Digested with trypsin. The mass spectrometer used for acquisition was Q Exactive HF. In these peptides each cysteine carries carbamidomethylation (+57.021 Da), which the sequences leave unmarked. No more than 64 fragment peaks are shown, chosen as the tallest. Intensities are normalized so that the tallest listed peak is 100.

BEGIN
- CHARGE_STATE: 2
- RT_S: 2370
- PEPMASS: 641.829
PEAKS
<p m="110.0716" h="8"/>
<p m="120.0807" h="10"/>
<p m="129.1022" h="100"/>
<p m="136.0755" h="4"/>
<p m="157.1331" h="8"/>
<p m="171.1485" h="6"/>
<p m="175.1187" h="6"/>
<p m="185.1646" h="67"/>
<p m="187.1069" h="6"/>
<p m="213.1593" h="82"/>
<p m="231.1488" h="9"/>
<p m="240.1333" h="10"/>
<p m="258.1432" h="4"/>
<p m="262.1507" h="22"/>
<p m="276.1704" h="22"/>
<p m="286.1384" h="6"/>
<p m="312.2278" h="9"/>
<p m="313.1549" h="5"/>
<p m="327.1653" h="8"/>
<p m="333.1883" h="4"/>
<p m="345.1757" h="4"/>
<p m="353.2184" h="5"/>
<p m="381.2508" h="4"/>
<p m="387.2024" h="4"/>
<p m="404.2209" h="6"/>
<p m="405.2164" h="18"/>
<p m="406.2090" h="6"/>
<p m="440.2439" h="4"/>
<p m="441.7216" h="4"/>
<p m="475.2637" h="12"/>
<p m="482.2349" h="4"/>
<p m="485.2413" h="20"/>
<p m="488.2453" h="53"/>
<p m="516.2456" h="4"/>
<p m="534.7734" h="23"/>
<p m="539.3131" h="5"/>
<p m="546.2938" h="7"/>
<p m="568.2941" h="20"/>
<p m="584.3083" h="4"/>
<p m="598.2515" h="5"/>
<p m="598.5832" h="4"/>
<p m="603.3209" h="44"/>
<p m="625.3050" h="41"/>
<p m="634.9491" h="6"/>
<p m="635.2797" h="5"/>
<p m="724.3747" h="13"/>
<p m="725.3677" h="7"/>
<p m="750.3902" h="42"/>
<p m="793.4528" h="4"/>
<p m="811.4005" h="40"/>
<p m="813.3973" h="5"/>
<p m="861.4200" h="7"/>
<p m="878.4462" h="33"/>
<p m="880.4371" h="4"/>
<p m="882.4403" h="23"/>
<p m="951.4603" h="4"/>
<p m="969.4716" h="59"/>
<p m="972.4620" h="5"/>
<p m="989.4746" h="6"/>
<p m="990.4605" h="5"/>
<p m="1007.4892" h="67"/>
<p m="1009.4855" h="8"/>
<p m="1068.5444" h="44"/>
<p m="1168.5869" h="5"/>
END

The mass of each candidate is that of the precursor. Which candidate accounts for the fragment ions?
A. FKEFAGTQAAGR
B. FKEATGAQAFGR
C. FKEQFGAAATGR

C, that is, FKEQFGAAATGR.

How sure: 99%
Explained peaks: y1 at 175.12, y3 at 333.19, y4 at 404.22, y5 at 475.26, y6 at 546.29, y7 at 603.32, y8 at 750.39, y9 at 878.45, y10 at 1007.49, y11²⁺ at 568.29, b2 at 276.17, b3 at 405.22, y10-H2O at 989.47, y10-NH3 at 990.46, b3-H2O at 387.20, b4-NH3 at 516.25, b8-H2O at 861.42, immonium F at 120.08
Further peaks fit a co-eluting peptide: IVVSASVHPESR [z=2] - b2 at 213.16, y2 at 262.15, b3 at 312.23, y4 at 488.25, y5 at 625.31, y6 at 724.37, b8 at 793.45, y7 at 811.40, y8 at 882.44, y9 at 969.47, y10 at 1068.54